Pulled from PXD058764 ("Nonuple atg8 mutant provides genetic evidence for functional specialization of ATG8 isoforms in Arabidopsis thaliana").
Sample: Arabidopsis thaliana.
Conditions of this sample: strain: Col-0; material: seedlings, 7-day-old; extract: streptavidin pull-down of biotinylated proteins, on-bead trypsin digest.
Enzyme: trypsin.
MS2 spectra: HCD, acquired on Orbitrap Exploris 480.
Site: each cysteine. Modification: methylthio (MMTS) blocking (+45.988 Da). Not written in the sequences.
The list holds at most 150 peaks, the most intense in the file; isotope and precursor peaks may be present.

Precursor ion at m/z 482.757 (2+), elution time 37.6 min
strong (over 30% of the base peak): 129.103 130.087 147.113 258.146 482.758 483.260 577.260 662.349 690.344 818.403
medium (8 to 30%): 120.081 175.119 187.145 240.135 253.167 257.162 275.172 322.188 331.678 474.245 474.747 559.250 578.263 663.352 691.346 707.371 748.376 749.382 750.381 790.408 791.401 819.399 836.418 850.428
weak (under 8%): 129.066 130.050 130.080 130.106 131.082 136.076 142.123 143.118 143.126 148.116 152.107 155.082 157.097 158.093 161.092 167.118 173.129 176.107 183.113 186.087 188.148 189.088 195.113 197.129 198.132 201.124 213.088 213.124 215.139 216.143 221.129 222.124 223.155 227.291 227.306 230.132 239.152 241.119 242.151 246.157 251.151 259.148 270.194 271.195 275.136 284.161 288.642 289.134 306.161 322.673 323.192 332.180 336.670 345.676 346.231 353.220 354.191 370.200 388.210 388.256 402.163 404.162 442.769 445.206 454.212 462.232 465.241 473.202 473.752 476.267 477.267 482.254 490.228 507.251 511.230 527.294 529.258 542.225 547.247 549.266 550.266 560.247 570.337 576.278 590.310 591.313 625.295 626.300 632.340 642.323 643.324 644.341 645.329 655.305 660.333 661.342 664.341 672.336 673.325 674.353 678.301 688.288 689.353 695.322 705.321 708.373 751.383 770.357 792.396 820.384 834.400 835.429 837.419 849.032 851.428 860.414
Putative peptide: LRCASIQK
Assignment confidence: highly likely
Modified residues: only the fixed ones
Share of listed intensity explained: 67%
Source protein: Albumin (ALB, P02769)
Position in protein: 221-228
Species: Bos taurus
Interpreted peaks: 147.113 y1+ +K, 275.172 y2+ +Q, 388.256 y3+ +I, 695.322 y6+ +CAS, 270.194 b2+ +LR, 490.228 b4+ +CA, 577.260 b5+ +S, 289.134 b5++, 690.344 b6+ +I, 345.676 b6++, 818.403 b7+ +Q, 129.103 y1-H2O+, 130.087 y1-NH3+, 257.162 y2-H2O+, 258.146 y2-NH3+, 678.301 y6-NH3+, 834.400 y7-NH3+, 253.167 b2-NH3+, 402.163 b3-NH3+, 473.202 b4-NH3+, 559.250 b5-H2O+, 672.336 b6-H2O+, 336.670 b6-H2O++, 462.232 a4+, 549.266 a5+, 662.349 a6+, 790.408 a7+, 473.752 p-H2O++, 474.245 p-NH3++, 482.758 p++, 173.129 SI-CO internal, 183.113 SI-H2O internal, 201.124 SI internal, 242.151 IQ internal, 148.116 y1+ isotope, 259.148 y2-NH3+ isotope, 271.195 b2+ isotope, 474.747 p-NH3++ isotope, 483.260 p++ isotope, 550.266 a5+ isotope, 578.263 b5+ isotope, 663.352 a6+ isotope, 691.346 b6+ isotope, 819.399 b7+ isotope